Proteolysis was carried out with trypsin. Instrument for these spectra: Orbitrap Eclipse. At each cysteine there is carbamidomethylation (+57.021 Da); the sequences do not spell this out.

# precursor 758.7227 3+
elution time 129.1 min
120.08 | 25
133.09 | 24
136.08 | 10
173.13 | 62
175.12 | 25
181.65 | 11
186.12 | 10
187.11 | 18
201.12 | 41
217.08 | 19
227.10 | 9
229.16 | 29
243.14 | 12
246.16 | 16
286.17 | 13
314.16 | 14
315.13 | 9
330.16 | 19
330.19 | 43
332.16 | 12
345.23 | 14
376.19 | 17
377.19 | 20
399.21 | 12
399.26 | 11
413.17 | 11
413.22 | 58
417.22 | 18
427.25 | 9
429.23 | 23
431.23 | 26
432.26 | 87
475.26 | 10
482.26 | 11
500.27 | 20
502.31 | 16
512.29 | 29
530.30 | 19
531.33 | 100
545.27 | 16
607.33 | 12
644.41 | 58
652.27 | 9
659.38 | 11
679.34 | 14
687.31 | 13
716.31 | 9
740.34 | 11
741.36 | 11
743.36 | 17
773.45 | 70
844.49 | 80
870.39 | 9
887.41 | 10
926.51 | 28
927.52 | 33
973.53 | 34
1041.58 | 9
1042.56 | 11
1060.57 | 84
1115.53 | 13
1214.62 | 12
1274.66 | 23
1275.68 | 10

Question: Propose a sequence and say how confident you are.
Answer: SIEVANESGIDVSEAELVSVAR
Conf.: near certain, 99%
Other contenders: nothing close

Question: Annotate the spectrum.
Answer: 173.13 a2; 175.12 y1; 187.11 internal-VS; 201.12 b2; 217.08 internal-ES; 243.14 internal-IE; 246.16 y2; 315.13 internal-ANE; 345.23 y3; 399.26 internal-LVSV; 429.23 b4; 432.26 y4; 482.26 b5-H2O; 500.27 b5; 531.33 y5; 644.41 y6; 743.36 b7; 773.45 y7; 844.49 y8; 870.39 b9-NH3; 887.41 b9; 973.53 y9; 1042.56 y10-H2O; 1060.57 y10; 1115.53 b11; 1274.66 y12

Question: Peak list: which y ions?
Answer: y1, y2, y3, y4, y5, y6, y7, y8, y9, y10 and y12.

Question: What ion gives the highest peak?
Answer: The peak at m/z 531.33 is y5: the last 5 residues (VSVAR), charge 1+.

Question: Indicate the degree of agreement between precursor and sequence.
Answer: Error +3.3 ppm vs. calculated m/z 758.7202.

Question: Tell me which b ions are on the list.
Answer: b2, b4, b5, b7, b9 and b11.